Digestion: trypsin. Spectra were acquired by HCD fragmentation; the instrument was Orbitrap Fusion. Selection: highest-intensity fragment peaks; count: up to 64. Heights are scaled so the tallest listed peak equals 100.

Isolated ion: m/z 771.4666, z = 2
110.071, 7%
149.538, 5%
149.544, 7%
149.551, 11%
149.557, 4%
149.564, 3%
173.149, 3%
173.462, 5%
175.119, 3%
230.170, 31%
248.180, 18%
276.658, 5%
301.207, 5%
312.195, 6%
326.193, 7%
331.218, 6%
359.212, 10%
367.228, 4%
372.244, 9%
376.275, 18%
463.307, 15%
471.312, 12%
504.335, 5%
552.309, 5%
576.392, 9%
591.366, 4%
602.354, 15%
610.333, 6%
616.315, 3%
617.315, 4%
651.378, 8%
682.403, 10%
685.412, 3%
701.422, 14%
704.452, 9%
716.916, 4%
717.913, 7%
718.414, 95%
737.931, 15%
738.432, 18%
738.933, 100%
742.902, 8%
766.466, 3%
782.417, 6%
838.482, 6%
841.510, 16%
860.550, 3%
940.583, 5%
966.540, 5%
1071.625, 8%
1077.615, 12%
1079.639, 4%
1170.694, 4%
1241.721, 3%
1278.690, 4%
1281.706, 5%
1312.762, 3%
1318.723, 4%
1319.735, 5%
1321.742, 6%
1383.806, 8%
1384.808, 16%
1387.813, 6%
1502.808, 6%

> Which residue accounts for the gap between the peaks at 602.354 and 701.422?
Between the peaks lies a gap of 99.068, matching valine (V), for which the residue mass is 99.068.

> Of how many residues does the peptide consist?
Residue count: 10.

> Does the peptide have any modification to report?
Modified: yes (a TMT 6/10/11-plex tag on the N-terminus and a TMT 6/10/11-plex tag on K10).

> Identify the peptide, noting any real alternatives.
(+229.16)-AAVMVHQLSK(+229.16) (near certain, 99%)

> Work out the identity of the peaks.
376.275 y1 | 463.307 y2 | 576.392 y3 | 704.452 y4 | 841.510 y5 | 940.583 y6 | 1071.625 y7 | 1170.694 y8 | 1241.721 y9 | 301.207 b1 | 372.244 b2 | 471.312 b3 | 602.354 b4 | 701.422 b5 | 838.482 b6 | 966.540 b7 | 110.071 Imm-H | 230.170 tag ion

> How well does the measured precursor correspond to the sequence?
Theoretical m/z 771.4655; mass error +1.4 ppm.

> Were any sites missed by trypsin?
Missed cleavages: none.

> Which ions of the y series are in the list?
y1, y2, y3, y4, y5, y6, y7, y8 and y9.

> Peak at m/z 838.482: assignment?
m/z 838.482 is assigned as b6, that is, the first 6 residues (AAVMVH), charge 1+.